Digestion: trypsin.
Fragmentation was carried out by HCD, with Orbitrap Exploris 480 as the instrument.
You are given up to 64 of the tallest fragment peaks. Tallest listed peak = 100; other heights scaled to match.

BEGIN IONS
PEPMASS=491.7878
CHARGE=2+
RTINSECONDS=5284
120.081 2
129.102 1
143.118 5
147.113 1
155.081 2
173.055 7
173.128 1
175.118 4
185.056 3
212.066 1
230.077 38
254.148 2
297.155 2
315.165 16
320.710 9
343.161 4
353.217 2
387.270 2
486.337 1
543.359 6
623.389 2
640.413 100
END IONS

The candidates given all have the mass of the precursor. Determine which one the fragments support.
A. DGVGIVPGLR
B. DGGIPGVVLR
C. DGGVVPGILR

B fits best. b and y ion matches: 2 for A, 9 for B and 3 for C.

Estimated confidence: 0.99
Ions assigned:
155.081,int. PG
173.055,b2
175.118,y1
212.066,b3-H2O
230.077,b3
254.148,int. PGV
315.165,a4
320.710,y6^2
343.161,b4
353.217,int. PGVV
387.270,y3
486.337,y4
543.359,y5
623.389,y6-NH3
640.413,y6